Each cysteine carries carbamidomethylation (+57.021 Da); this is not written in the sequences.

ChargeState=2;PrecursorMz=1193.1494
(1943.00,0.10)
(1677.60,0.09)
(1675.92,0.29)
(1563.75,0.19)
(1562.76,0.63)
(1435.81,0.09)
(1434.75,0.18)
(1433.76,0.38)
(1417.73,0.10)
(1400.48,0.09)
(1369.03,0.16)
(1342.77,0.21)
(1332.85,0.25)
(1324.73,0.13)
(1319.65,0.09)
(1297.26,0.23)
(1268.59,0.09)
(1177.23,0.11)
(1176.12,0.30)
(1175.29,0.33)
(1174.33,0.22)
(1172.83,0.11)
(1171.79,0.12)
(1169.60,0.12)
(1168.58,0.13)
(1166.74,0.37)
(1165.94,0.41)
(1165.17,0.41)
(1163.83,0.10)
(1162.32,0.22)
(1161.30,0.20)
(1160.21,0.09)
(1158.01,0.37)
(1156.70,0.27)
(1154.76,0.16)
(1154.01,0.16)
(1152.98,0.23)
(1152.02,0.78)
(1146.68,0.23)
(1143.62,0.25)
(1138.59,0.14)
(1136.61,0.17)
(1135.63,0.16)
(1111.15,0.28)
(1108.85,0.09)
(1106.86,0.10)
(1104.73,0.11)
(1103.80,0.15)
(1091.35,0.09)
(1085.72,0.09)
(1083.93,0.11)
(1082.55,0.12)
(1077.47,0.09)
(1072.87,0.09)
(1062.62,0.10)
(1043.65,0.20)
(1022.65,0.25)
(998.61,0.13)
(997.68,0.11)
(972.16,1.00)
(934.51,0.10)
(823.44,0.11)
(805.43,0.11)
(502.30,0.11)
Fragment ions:
- y(4), 502.30
- y(9), 1043.65
- y(10), 1156.70
- y(11), 1319.65
- y(13), 1433.76
- y(14), 1562.76
- y(15), 1675.92
- y(18), 1943.00
- y(18)(2+), 972.16
- y(19)(2+), 1022.65
- y(21)(2+), 1136.61
- b(8), 823.44
- b(13), 1342.77
- y(10)-18, 1138.59
- b(8)-18, 805.43
- b(9)-18, 934.51
- b(13)-18, 1324.73
- y(13) M+1, 1434.75
- y(14) M+1, 1563.75
Rank 1: IIDTPGLIEGGYINEQAVEIIK (confidence 0.90)
Modifications: none | Chemical formula: C108H177N25O35 | Calculated mass: 2384.2839 Da | Explained intensity: 36% | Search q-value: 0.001 | Cleavage: one end was not made by the enzyme | Stretches of unproven order: I2-D3, P5-L7, N14-V18, E19-K22

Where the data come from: The sample was digested using trypsin. Tandem mass spectra were obtained by CID. Low-resolution MS/MS; allow 0.5 m/z on fragment masses.